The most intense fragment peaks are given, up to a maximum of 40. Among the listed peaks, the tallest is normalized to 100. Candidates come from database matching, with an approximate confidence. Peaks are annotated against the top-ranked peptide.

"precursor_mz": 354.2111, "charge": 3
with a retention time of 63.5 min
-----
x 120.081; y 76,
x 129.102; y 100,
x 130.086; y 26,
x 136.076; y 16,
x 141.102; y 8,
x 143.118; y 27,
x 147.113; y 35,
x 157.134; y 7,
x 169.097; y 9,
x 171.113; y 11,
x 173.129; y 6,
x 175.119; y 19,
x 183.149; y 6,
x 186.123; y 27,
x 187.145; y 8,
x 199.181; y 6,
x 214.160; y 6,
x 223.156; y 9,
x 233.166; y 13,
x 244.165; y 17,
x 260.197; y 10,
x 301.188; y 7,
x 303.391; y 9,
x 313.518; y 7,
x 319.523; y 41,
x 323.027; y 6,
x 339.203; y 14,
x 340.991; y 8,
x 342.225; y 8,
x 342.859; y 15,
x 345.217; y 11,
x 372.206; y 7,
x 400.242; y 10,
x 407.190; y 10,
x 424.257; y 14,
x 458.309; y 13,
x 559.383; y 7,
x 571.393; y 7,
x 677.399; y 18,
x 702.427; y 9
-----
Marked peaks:
129.10	y1-H2O
120.08	immonium F
147.11	y1
186.12	a2
130.09	y1-NH3
677.40	y6
244.17	y2
339.20	y6++
424.26	y8++
345.22	y3
Leading candidate: NVGLGFKTPK (high, 99%)
Mods: none | Share of listed intensity explained: 51% | Cleavages seen: 5 of 9 | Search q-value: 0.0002 | Taxon: Stylophora pistillata | Precursor neutral mass: 1059.611 Da | Residues the ladder does not order: N1-V2, G3-L4, G5-K7

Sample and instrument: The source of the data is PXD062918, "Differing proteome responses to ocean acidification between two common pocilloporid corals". Biological source: Stylophora pistillata. Experimental condition: material: whole body tissue; treatment: seawater pCO2 ~480 ppm (control); time: 62 days; medium: seawater at 28 C; method: Q Exactive HF, label-free. Proteolysis: trypsin. The peptide ions were fragmented by HCD.